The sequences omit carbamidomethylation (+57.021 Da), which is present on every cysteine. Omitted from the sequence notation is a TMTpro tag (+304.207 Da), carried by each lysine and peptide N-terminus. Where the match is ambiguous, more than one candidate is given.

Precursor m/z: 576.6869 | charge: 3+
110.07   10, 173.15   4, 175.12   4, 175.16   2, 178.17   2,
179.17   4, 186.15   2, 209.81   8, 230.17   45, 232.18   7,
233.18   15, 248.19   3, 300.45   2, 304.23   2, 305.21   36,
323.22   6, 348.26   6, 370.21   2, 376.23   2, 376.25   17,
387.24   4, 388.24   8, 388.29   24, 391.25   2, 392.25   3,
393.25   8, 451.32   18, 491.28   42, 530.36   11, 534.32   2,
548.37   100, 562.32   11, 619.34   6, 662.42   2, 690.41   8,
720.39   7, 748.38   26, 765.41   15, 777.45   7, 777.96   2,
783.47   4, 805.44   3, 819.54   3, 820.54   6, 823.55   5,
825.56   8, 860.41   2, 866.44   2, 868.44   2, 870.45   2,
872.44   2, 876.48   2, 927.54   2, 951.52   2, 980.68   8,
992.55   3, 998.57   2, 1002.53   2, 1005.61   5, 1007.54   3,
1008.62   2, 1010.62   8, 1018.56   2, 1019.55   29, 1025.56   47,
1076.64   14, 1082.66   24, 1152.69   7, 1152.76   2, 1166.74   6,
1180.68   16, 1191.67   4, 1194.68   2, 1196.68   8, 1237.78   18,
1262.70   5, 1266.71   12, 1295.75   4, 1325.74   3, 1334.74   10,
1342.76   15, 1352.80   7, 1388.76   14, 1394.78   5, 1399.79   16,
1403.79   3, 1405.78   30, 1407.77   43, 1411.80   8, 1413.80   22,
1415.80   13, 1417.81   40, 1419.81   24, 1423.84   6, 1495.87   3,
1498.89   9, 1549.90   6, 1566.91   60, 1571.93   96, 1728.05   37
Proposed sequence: ADAGEKPK (99%)
Modifications: only the fixed ones | Monoisotopic mass: 1727.0399 Da | Error: -0.6 ppm | Cleavages seen: 7 of 7 | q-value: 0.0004 | Protein's organism: Homo sapiens | Measured neutral mass: 1727.039 Da
Assigned peaks: tag ion at 305.21, a1 at 348.26, b1 at 376.25, y1 at 451.32, b2 at 491.28, y2-H2O at 530.36, a3 at 534.32, y2 at 548.37, b3 at 562.32, b4 at 619.34, int(AGEK) at 690.41, a5 at 720.39, b5 at 748.38, y3 at 980.68, a6 at 1152.69, y5 at 1166.74, b6 at 1180.68, y6 at 1237.78, y7 at 1352.80, p at 1728.05

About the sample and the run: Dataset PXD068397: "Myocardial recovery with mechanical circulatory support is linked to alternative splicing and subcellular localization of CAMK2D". The specimen is from Homo sapiens. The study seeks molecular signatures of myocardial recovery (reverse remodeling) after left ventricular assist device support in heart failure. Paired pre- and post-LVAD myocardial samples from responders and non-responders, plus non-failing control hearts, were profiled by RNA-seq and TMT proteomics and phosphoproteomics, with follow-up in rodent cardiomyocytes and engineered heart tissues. Digestion: trypsin. For these measurements the instrument was Q Exactive HF-X. These are deconvoluted peaks, so an ion of higher charge, the precursor included, can appear at its 1+ m/z.